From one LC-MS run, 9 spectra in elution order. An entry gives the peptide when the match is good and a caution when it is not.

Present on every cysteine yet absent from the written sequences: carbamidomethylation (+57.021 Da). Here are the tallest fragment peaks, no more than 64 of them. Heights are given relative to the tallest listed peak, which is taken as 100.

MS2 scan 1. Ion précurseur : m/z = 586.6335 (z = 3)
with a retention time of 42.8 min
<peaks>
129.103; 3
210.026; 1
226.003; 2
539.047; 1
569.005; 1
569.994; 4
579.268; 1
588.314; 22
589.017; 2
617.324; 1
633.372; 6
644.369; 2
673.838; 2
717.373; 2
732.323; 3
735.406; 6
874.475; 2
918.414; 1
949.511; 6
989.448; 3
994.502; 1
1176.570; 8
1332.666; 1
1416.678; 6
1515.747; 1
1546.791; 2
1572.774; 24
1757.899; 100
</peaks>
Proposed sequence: GKGVAPVRGGGAGDLMCR
Confidence: 0.60
Also possible: none
Precursor neutral mass: 1756.879 Da
What each peak is:
<peaks>
129.103; 3 = unknown
210.026; 1 = unknown
226.003; 2 = unknown
539.047; 1 = unknown
569.005; 1 = unknown
569.994; 4 = unknown
579.268; 1 = y(4)+
588.314; 22 = unknown
589.017; 2 = unknown
617.324; 1 = unknown
633.372; 6 = unknown
644.369; 2 = unknown
673.838; 2 = unknown
717.373; 2 = unknown
732.323; 3 = unknown
735.406; 6 = unknown
874.475; 2 = unknown
918.414; 1 = unknown
949.511; 6 = unknown
989.448; 3 = unknown
994.502; 1 = unknown
1176.570; 8 = unknown
1332.666; 1 = unknown
1416.678; 6 = y(14)+
1515.747; 1 = y(15)+
1546.791; 2 = unknown
1572.774; 24 = y(16)+
1757.899; 100 = parent+
</peaks>

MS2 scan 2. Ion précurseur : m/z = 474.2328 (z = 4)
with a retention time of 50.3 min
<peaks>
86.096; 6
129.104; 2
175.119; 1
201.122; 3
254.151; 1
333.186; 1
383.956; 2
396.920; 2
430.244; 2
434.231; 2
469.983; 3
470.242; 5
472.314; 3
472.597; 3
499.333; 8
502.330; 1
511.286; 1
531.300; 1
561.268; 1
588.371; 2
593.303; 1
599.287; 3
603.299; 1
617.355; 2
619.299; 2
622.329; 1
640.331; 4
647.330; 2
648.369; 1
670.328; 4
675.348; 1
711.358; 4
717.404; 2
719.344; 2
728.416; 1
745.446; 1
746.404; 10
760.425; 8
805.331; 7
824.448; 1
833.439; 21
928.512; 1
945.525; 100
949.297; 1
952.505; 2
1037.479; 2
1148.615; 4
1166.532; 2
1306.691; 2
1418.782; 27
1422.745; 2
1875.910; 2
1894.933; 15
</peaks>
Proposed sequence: QLSKAEAEGFYAEHSAR
Confidence: 0.90
Also possible: none
Modifications: none; Molecular formula: C82H124N24O28; Error: +0.2 ppm; Intensity explained: 12%; Precursor neutral mass: 1892.902 Da; Order not fixed by the main ion series: Q1-A7, G9-Y11, S15-A16
What each peak is:
<peaks>
86.096; 6 = immonium L/I
129.104; 2 = unknown
175.119; 1 = y(1)+
201.122; 3 = unknown
254.151; 1 = unknown
333.186; 1 = y(3)+
383.956; 2 = unknown
396.920; 2 = unknown
430.244; 2 = unknown
434.231; 2 = unknown
469.983; 3 = parent-NH3++++
470.242; 5 = y(4)+
472.314; 3 = unknown
472.597; 3 = unknown
499.333; 8 = unknown
502.330; 1 = unknown
511.286; 1 = b(5)-NH3+
531.300; 1 = unknown
561.268; 1 = unknown
588.371; 2 = unknown
593.303; 1 = unknown
599.287; 3 = y(5)+
603.299; 1 = unknown
617.355; 2 = unknown
619.299; 2 = unknown
622.329; 1 = unknown
640.331; 4 = b(6)-NH3+
647.330; 2 = unknown
648.369; 1 = unknown
670.328; 4 = y(6)+
675.348; 1 = unknown
711.358; 4 = b(7)-NH3+
717.404; 2 = unknown
719.344; 2 = unknown
728.416; 1 = unknown
745.446; 1 = unknown
746.404; 10 = unknown
760.425; 8 = unknown
805.331; 7 = unknown
824.448; 1 = unknown
833.439; 21 = unknown
928.512; 1 = unknown
945.525; 100 = unknown
949.297; 1 = unknown
952.505; 2 = unknown
1037.479; 2 = y(9)+
1148.615; 4 = unknown
1166.532; 2 = y(10)+
1306.691; 2 = unknown
1418.782; 27 = unknown
1422.745; 2 = unknown
1875.910; 2 = unknown
1894.933; 15 = unknown
</peaks>

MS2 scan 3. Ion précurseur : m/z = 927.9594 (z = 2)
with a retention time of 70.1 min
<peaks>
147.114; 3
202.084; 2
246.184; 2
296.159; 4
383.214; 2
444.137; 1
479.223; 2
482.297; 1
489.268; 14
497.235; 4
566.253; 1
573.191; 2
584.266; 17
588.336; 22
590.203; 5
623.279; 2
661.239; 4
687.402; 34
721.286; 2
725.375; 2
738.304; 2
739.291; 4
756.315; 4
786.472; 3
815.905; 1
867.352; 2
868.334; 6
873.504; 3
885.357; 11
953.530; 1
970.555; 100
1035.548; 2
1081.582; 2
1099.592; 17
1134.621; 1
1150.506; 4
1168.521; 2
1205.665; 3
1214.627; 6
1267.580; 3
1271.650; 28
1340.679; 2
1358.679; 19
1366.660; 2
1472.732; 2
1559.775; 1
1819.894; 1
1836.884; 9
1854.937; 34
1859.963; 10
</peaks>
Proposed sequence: (-17.03)-QIASNSGDEPSVVVNEVK
Confidence: 0.99
Also possible: none
Modifications: cyclisation to pyroglutamate on the N-terminus; Molecular formula: C78H127N21O31; Error: +1.9 ppm; Intensity explained: 81%; Precursor neutral mass: 1853.904 Da; Order not fixed by the main ion series: Q1-I2, N15-E16
What each peak is:
<peaks>
147.114; 3 = y(1)+
202.084; 2 = internal SN
246.184; 2 = y(2)+
296.159; 4 = b(3)+
383.214; 2 = unknown
444.137; 1 = unknown
479.223; 2 = b(5)-H2O+
482.297; 1 = internal PSVVV
489.268; 14 = y(4)+
497.235; 4 = b(5)+
566.253; 1 = b(6)-H2O+
573.191; 2 = unknown
584.266; 17 = b(6)+
588.336; 22 = y(5)+
590.203; 5 = unknown
623.279; 2 = b(7)-H2O+
661.239; 4 = unknown
687.402; 34 = y(6)+
721.286; 2 = unknown
725.375; 2 = unknown
738.304; 2 = b(8)-H2O+
739.291; 4 = b(8)-NH3+
756.315; 4 = b(8)+
786.472; 3 = y(7)+
815.905; 1 = y(16)++
867.352; 2 = b(9)-H2O+
868.334; 6 = b(9)-NH3+
873.504; 3 = y(8)+
885.357; 11 = b(9)+
953.530; 1 = y(9)-NH3+
970.555; 100 = y(9)+
1035.548; 2 = unknown
1081.582; 2 = y(10)-H2O+
1099.592; 17 = y(10)+
1134.621; 1 = unknown
1150.506; 4 = b(12)-H2O+
1168.521; 2 = b(12)+
1205.665; 3 = unknown
1214.627; 6 = y(11)+
1267.580; 3 = b(13)+
1271.650; 28 = y(12)+
1340.679; 2 = y(13)-H2O+
1358.679; 19 = y(13)+
1366.660; 2 = b(14)+
1472.732; 2 = y(14)+
1559.775; 1 = y(15)+
1819.894; 1 = unknown
1836.884; 9 = unknown
1854.937; 34 = unknown
1859.963; 10 = unknown
</peaks>

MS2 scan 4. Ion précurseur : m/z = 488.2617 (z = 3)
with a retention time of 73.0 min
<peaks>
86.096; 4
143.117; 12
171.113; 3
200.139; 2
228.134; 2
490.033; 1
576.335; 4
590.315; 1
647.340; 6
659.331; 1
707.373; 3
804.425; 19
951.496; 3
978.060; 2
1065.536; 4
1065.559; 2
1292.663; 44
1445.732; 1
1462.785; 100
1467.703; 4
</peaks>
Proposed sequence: GLNLNFPMSDKVK
Confidence: 0.99
Also possible: none
Modifications: none; Molecular formula: C65H107N17O19S; Error: -1.2 ppm; Intensity explained: 45%; Precursor neutral mass: 1461.763 Da; Order not fixed by the main ion series: G1-L2, N3-L4, S9-K13
What each peak is:
<peaks>
86.096; 4 = immonium L/I
143.117; 12 = a(2)+
171.113; 3 = b(2)+
200.139; 2 = internal LN-CO
228.134; 2 = internal LN
490.033; 1 = unknown
576.335; 4 = y(5)+
590.315; 1 = unknown
647.340; 6 = unknown
659.331; 1 = unknown
707.373; 3 = y(6)+
804.425; 19 = y(7)+
951.496; 3 = y(8)+
978.060; 2 = unknown
1065.536; 4 = y(9)+
1065.559; 2 = unknown
1292.663; 44 = y(11)+
1445.732; 1 = unknown
1462.785; 100 = unknown
1467.703; 4 = unknown
</peaks>

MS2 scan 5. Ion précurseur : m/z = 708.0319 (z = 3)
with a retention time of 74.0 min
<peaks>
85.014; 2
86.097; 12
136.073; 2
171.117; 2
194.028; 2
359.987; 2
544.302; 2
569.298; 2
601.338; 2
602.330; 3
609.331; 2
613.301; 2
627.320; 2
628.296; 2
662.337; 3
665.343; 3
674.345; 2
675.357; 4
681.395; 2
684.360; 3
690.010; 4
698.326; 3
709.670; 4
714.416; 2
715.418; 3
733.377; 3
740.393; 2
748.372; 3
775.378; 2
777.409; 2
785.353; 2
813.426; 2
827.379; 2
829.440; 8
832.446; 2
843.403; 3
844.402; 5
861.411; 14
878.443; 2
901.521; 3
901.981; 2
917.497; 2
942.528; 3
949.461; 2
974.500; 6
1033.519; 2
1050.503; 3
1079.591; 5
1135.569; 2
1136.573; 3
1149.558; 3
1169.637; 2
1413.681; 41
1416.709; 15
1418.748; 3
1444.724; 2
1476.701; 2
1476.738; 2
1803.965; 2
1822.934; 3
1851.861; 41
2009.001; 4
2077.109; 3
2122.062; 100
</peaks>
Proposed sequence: LGECGIYLHHIDLGGGVGVR
Confidence: 0.90
Also possible: none
Modifications: only the fixed ones; Molecular formula: C93H148N28O27S; Error: -2.4 ppm; Intensity explained: 38%; Precursor neutral mass: 2121.074 Da; Order not fixed by the main ion series: G2-E3, C4-H9, G14-V19
What each peak is:
<peaks>
85.014; 2 = unknown
86.097; 12 = immonium L/I
136.073; 2 = immonium Y
171.117; 2 = unknown
194.028; 2 = unknown
359.987; 2 = unknown
544.302; 2 = unknown
569.298; 2 = unknown
601.338; 2 = y(7)+
602.330; 3 = unknown
609.331; 2 = unknown
613.301; 2 = unknown
627.320; 2 = unknown
628.296; 2 = unknown
662.337; 3 = unknown
665.343; 3 = unknown
674.345; 2 = unknown
675.357; 4 = unknown
681.395; 2 = unknown
684.360; 3 = unknown
690.010; 4 = unknown
698.326; 3 = unknown
709.670; 4 = unknown
714.416; 2 = y(8)+
715.418; 3 = unknown
733.377; 3 = unknown
740.393; 2 = unknown
748.372; 3 = unknown
775.378; 2 = unknown
777.409; 2 = unknown
785.353; 2 = unknown
813.426; 2 = unknown
827.379; 2 = unknown
829.440; 8 = y(9)+
832.446; 2 = unknown
843.403; 3 = unknown
844.402; 5 = unknown
861.411; 14 = unknown
878.443; 2 = unknown
901.521; 3 = unknown
901.981; 2 = unknown
917.497; 2 = unknown
942.528; 3 = y(10)+
949.461; 2 = unknown
974.500; 6 = b(19)++
1033.519; 2 = unknown
1050.503; 3 = unknown
1079.591; 5 = y(11)+
1135.569; 2 = unknown
1136.573; 3 = unknown
1149.558; 3 = unknown
1169.637; 2 = unknown
1413.681; 41 = unknown
1416.709; 15 = unknown
1418.748; 3 = unknown
1444.724; 2 = unknown
1476.701; 2 = unknown
1476.738; 2 = unknown
1803.965; 2 = unknown
1822.934; 3 = y(17)+
1851.861; 41 = unknown
2009.001; 4 = y(19)+
2077.109; 3 = unknown
2122.062; 100 = parent+
</peaks>
Probably co-isolated: ELQAQGYALPDYPETVTTDAEKETR [z=4] - 733.377 y(6)+, 1050.503 y(9)+, 1476.701 y(13)+, 1851.861 y(16)+

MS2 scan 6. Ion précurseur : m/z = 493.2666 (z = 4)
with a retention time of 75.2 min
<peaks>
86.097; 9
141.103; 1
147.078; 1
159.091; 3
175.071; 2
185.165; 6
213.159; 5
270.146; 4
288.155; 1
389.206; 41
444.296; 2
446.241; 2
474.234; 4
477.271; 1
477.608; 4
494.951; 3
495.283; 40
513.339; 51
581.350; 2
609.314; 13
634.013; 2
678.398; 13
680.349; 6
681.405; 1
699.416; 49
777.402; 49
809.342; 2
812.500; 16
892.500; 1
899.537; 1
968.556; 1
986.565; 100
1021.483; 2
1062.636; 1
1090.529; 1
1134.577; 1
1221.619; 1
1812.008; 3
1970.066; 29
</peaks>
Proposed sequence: ASEDSRYVGLTLPHVLGR
Confidence: 0.90
Also possible: none
Modifications: none; Molecular formula: C86H140N26O27; Error: -0.4 ppm; Intensity explained: 7%; Precursor neutral mass: 1969.037 Da; Order not fixed by the main ion series: A1-S2, E3-Y7, G9-L12, V15-R18
What each peak is:
<peaks>
86.097; 9 = immonium L/I
141.103; 1 = unknown
147.078; 1 = unknown
159.091; 3 = unknown
175.071; 2 = unknown
185.165; 6 = unknown
213.159; 5 = unknown
270.146; 4 = unknown
288.155; 1 = unknown
389.206; 41 = unknown
444.296; 2 = y(4)+
446.241; 2 = unknown
474.234; 4 = unknown
477.271; 1 = unknown
477.608; 4 = unknown
494.951; 3 = unknown
495.283; 40 = unknown
513.339; 51 = unknown
581.350; 2 = y(5)+
609.314; 13 = unknown
634.013; 2 = unknown
678.398; 13 = y(6)+
680.349; 6 = unknown
681.405; 1 = unknown
699.416; 49 = unknown
777.402; 49 = unknown
809.342; 2 = b(7)+
812.500; 16 = unknown
892.500; 1 = unknown
899.537; 1 = unknown
968.556; 1 = unknown
986.565; 100 = unknown
1021.483; 2 = unknown
1062.636; 1 = y(10)+
1090.529; 1 = unknown
1134.577; 1 = unknown
1221.619; 1 = unknown
1812.008; 3 = y(16)+
1970.066; 29 = unknown
</peaks>
Probably co-isolated: SSLWPGLVK [z=2] - 175.071 b(2)+, 288.155 b(3)+, 474.234 b(4)+, 513.339 y(5)+, 699.416 y(6)+, 812.500 y(7)+, 899.537 y(8)+

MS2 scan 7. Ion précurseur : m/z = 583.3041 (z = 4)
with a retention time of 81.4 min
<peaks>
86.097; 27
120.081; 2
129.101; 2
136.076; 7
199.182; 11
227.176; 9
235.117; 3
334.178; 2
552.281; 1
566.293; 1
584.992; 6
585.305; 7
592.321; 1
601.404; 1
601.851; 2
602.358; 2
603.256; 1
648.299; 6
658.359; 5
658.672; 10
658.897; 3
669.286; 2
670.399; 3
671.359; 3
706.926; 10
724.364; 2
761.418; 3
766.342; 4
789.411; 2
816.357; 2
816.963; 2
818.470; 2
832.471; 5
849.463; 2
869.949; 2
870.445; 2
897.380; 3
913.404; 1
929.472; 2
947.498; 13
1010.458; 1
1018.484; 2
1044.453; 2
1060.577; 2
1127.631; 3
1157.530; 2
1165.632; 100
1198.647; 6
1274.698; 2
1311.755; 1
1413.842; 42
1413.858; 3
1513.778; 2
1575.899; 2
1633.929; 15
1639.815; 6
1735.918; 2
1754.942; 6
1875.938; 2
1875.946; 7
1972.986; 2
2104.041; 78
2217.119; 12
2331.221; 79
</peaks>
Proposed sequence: LLMPHVSTEDFIDACKQVVK
Confidence: 0.99
Also possible: none
Modifications: only the fixed ones; Molecular formula: C103H168N26O31S2; Error: +2.7 ppm; Intensity explained: 32%; Precursor neutral mass: 2329.187 Da; Order not fixed by the main ion series: S7-F11, A14-C15, K16-K20
What each peak is:
<peaks>
86.097; 27 = immonium L/I
120.081; 2 = immonium F
129.101; 2 = y(1)-H2O+
136.076; 7 = unknown
199.182; 11 = a(2)+
227.176; 9 = b(2)+
235.117; 3 = unknown
334.178; 2 = unknown
552.281; 1 = unknown
566.293; 1 = unknown
584.992; 6 = unknown
585.305; 7 = unknown
592.321; 1 = b(5)+
601.404; 1 = y(5)+
601.851; 2 = unknown
602.358; 2 = unknown
603.256; 1 = unknown
648.299; 6 = unknown
658.359; 5 = unknown
658.672; 10 = unknown
658.897; 3 = unknown
669.286; 2 = unknown
670.399; 3 = unknown
671.359; 3 = unknown
706.926; 10 = unknown
724.364; 2 = unknown
761.418; 3 = unknown
766.342; 4 = unknown
789.411; 2 = unknown
816.357; 2 = unknown
816.963; 2 = unknown
818.470; 2 = unknown
832.471; 5 = y(7)+
849.463; 2 = unknown
869.949; 2 = y(15)++
870.445; 2 = y(15)++ isotope
897.380; 3 = unknown
913.404; 1 = unknown
929.472; 2 = y(8)-H2O+
947.498; 13 = y(8)+
1010.458; 1 = unknown
1018.484; 2 = unknown
1044.453; 2 = unknown
1060.577; 2 = y(9)+
1127.631; 3 = unknown
1157.530; 2 = unknown
1165.632; 100 = unknown
1198.647; 6 = unknown
1274.698; 2 = unknown
1311.755; 1 = unknown
1413.842; 42 = unknown
1413.858; 3 = unknown
1513.778; 2 = unknown
1575.899; 2 = unknown
1633.929; 15 = unknown
1639.815; 6 = y(14)+
1735.918; 2 = unknown
1754.942; 6 = unknown
1875.938; 2 = y(16)+
1875.946; 7 = unknown
1972.986; 2 = y(17)+
2104.041; 78 = y(18)+
2217.119; 12 = y(19)+
2331.221; 79 = unknown
</peaks>

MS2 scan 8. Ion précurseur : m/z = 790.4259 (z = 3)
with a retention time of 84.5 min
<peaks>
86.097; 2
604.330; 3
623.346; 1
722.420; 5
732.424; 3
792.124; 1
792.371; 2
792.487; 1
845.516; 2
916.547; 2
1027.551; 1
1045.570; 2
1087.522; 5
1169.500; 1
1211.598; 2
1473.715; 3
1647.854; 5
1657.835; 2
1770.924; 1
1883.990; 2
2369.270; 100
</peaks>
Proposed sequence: ITGITHVPYNDLEALKAAVSEK
Confidence: 0.90
Also possible: none
Modifications: none; Molecular formula: C106H173N27O34; Error: -3.4 ppm; Intensity explained: 87%; Precursor neutral mass: 2368.256 Da; Order not fixed by the main ion series: I1-T5, P8-D11, L12-E13, A17-K22
What each peak is:
<peaks>
86.097; 2 = immonium L/I
604.330; 3 = y(6)+
623.346; 1 = b(6)+
722.420; 5 = b(7)+
732.424; 3 = y(7)+
792.124; 1 = unknown
792.371; 2 = unknown
792.487; 1 = unknown
845.516; 2 = y(8)+
916.547; 2 = y(9)+
1027.551; 1 = unknown
1045.570; 2 = unknown
1087.522; 5 = unknown
1169.500; 1 = unknown
1211.598; 2 = b(11)+
1473.715; 3 = unknown
1647.854; 5 = y(15)+
1657.835; 2 = unknown
1770.924; 1 = unknown
1883.990; 2 = y(17)+
2369.270; 100 = parent+
</peaks>

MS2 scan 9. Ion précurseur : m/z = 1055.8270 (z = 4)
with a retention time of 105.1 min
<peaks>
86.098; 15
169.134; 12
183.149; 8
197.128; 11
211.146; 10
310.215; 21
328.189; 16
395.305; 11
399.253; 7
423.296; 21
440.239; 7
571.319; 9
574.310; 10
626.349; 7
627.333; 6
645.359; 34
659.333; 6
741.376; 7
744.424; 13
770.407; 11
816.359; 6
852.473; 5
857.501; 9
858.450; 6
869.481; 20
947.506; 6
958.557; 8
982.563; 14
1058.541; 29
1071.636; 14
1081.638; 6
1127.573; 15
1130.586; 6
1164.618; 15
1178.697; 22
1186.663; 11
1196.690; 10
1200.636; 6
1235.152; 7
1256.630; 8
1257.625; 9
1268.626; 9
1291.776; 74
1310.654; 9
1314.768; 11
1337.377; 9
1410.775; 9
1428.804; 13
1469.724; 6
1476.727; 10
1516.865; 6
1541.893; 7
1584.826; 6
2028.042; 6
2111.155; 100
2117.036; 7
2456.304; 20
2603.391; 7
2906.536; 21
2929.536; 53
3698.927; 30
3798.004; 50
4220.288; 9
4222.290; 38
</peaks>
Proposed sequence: LPVIVTNDGRLLPQTFQGGQITTNDLNKDLTLVAGQIEK
Confidence: 0.99
Also possible: none
Modifications: none; Molecular formula: C186H311N51O60; Error: -1.5 ppm; Intensity explained: 57%; Precursor neutral mass: 4219.279 Da; Order not fixed by the main ion series: L1-P2, T6-D8, G9-L11, P13-Q14, G18-D25, G35-K39
What each peak is:
<peaks>
86.098; 15 = immonium L/I
169.134; 12 = internal PV-CO
183.149; 8 = a(2)+
197.128; 11 = internal PV
211.146; 10 = b(2)+
310.215; 21 = b(3)+
328.189; 16 = unknown
395.305; 11 = unknown
399.253; 7 = unknown
423.296; 21 = b(4)+
440.239; 7 = unknown
571.319; 9 = unknown
574.310; 10 = y(5)+
626.349; 7 = unknown
627.333; 6 = unknown
645.359; 34 = y(6)+
659.333; 6 = unknown
741.376; 7 = unknown
744.424; 13 = y(7)+
770.407; 11 = unknown
816.359; 6 = unknown
852.473; 5 = b(8)+
857.501; 9 = y(8)+
858.450; 6 = unknown
869.481; 20 = unknown
947.506; 6 = unknown
958.557; 8 = y(9)+
982.563; 14 = unknown
1058.541; 29 = unknown
1071.636; 14 = y(10)+
1081.638; 6 = unknown
1127.573; 15 = unknown
1130.586; 6 = unknown
1164.618; 15 = y(22)++
1178.697; 22 = b(11)+
1186.663; 11 = y(11)+
1196.690; 10 = unknown
1200.636; 6 = unknown
1235.152; 7 = unknown
1256.630; 8 = unknown
1257.625; 9 = unknown
1268.626; 9 = unknown
1291.776; 74 = b(12)+
1310.654; 9 = unknown
1314.768; 11 = y(12)+
1337.377; 9 = y(37)+++
1410.775; 9 = y(13)-H2O+
1428.804; 13 = y(13)+
1469.724; 6 = unknown
1476.727; 10 = unknown
1516.865; 6 = b(14)+
1541.893; 7 = y(14)+
1584.826; 6 = unknown
2028.042; 6 = unknown
2111.155; 100 = unknown
2117.036; 7 = unknown
2456.304; 20 = y(23)+
2603.391; 7 = y(24)+
2906.536; 21 = b(27)+
2929.536; 53 = y(27)+
3698.927; 30 = y(34)+
3798.004; 50 = y(35)+
4220.288; 9 = parent+
4222.290; 38 = unknown
</peaks>

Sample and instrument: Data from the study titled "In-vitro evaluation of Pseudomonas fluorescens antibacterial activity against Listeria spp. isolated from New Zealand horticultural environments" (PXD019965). The sample derives from Pseudomonas fluorescens. Pseudomonas fluorescens isolates from an apple packhouse that inhibit Listeria on solid media were profiled by whole-cell lysate proteomics to compare secretion system proteins, especially the type VI secretion system, among strains. Four strains were analysed. Recorded for this sample: material: cells; medium: BHI broth; time: 24 h growth; extract: whole-cell lysate, tryptic digest. Enzymatic digestion was performed using trypsin. Measurements were performed with TripleTOF 6600 as the instrument.